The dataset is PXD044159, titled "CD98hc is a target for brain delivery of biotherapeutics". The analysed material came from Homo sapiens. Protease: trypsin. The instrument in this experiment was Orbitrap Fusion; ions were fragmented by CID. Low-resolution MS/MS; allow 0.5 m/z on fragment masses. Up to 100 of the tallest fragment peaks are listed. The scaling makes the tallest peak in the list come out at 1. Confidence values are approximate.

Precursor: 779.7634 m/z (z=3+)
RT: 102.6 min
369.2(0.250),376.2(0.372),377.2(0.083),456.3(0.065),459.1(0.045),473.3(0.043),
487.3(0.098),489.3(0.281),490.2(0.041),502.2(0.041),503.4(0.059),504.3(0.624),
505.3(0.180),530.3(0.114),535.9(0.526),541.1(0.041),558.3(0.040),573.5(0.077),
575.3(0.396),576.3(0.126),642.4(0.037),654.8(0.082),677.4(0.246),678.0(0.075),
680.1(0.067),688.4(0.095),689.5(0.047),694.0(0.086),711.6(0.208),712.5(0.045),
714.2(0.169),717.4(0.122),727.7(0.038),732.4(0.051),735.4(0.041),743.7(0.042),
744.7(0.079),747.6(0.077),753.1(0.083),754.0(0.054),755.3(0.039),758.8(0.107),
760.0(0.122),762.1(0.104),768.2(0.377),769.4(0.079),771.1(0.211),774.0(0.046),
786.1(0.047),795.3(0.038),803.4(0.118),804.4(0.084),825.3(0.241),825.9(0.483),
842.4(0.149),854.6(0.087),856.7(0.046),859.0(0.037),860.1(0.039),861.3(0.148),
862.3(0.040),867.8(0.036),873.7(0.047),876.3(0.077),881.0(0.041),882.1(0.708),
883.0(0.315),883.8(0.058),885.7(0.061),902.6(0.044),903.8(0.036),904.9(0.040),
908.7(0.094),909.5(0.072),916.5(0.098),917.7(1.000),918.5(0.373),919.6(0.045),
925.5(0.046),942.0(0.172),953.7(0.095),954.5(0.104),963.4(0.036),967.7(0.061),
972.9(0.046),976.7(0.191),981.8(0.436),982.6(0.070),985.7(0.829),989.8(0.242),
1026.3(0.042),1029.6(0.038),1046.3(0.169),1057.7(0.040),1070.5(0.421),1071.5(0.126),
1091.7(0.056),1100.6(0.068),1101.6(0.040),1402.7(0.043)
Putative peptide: M[+15.9949]VLAAAGGVEHQQLLDLAQK[+229.1629] (high, 99%)
Modifications: oxidation on M1 and a TMT 6/10/11-plex tag on K20; Explained intensity: 42%; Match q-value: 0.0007; Protein: Cytochrome b-c1 complex subunit 1, mitochondrial (UQCRC1, P31930); Taxon: Homo sapiens
Interpreted peaks: 376.2 (y(1)), 377.2 (y(1) M+1), 487.3 (y(2)-NH3), 502.2 (b(5)), 504.3 (y(2)), 505.3 (y(2) M+1), 575.3 (y(3)), 576.3 (y(3) M+1), 654.8 (b(13)++), 688.4 (y(4)), 689.5 (y(4) M+1), 711.6 (b(14)++), 768.2 (b(15)++), 803.4 (y(5)), 825.3 (b(16)++), 854.6 (y(13)++), 882.1 (b(17)++), 908.7 (b(18)-H2O++), 916.5 (y(6)), 917.7 (b(18)++), 954.5 (y(16)++), 981.8 (b(19)++), 989.8 (y(17)++), 1029.6 (y(7)), 1046.3 (y(18)++)